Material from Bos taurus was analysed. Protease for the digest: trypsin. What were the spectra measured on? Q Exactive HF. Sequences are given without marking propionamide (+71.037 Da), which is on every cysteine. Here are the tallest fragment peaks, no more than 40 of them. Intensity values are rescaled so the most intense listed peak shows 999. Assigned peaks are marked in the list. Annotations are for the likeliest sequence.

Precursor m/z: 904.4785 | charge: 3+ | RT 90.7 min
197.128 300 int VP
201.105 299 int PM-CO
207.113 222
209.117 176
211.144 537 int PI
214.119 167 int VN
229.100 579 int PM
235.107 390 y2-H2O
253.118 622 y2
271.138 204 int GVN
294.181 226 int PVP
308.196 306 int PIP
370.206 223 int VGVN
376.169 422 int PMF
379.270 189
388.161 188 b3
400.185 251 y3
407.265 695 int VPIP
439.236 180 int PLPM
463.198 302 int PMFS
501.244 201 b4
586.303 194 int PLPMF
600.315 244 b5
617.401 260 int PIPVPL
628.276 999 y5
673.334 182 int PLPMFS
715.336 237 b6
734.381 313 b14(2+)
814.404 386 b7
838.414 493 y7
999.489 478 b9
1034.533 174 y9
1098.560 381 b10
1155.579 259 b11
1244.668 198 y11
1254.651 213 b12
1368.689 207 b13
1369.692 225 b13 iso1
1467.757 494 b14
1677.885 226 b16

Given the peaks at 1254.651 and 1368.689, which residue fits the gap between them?
The interval measures 114.038 and matches asparagine (N), residue mass 114.043.

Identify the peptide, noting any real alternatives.
YSHLVDVGQVGVNVPIPVPLPMFSF
Conf.: 99%

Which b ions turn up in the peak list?
b3, b4, b5, b6, b7, b9, b10, b11, b12, b13, b14 and b16.

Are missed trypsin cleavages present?
Missed cleavages: none.

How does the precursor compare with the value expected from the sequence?
Referenced to the computed m/z of 904.4804, the error is -2.1 ppm.

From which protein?
Methylmalonate-semialdehyde/malonate-semialdehyde dehydrogenase [acylating], mitochondrial (ALDH6A1, Q07536), residues 462 to 486.